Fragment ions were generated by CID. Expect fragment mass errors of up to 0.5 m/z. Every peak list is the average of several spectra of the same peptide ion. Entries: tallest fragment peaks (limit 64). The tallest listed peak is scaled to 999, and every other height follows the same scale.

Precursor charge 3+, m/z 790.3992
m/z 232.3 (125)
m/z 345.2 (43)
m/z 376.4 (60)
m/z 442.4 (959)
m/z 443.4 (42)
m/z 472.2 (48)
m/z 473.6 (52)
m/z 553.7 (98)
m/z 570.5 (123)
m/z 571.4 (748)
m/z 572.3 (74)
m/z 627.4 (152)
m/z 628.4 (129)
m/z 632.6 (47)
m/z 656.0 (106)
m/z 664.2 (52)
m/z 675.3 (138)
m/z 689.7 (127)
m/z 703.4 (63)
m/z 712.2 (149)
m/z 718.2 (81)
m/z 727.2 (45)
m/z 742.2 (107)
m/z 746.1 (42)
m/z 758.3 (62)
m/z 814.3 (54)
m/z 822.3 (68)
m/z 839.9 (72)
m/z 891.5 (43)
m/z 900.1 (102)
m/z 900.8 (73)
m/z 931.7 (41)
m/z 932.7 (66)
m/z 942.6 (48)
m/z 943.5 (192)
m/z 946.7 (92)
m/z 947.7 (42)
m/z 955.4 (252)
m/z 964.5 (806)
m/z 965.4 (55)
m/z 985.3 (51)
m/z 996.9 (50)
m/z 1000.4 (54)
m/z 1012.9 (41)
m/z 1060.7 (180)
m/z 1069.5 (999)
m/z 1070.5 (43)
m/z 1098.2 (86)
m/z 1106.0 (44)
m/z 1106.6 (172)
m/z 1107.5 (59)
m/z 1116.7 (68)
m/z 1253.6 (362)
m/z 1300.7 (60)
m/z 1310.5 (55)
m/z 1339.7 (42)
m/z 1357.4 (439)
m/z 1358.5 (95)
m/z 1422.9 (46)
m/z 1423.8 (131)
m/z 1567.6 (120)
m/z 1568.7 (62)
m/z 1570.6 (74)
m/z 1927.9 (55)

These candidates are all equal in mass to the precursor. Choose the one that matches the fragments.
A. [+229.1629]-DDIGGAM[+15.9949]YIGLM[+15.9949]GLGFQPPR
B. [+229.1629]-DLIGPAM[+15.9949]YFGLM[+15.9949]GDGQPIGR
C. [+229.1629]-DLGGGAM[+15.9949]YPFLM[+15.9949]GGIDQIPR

Option B: [+229.1629]-DLIGPAM[+15.9949]YFGLM[+15.9949]GDGQPIGR. A count of matched b and y ions gives 5 for A, 21 for B and 5 for C.

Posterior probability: 99%
Explained peaks: y_2 (232.3); y_4 (442.4); y_4 isotope (443.4); b_8++ (553.7); y_5 (570.5); b_3 (571.4); b_3 isotope (572.3); y_6 (627.4); y_12++ (632.6); b_10++ (656.0); b_11-H2O++ (703.4); b_11++ (712.2); y_7 (742.2); y_17++ (900.1); b_15++ (900.8); b_7 (943.5); b_16-H2O++ (955.4); b_16++ (964.5); b_18-H2O++ (1060.7); b_18++ (1069.5); b_19++ (1098.2); b_8 (1106.6); b_8 isotope (1107.5); y_11 (1116.7); b_9 (1253.6); b_11 (1423.8); b_16 (1927.9)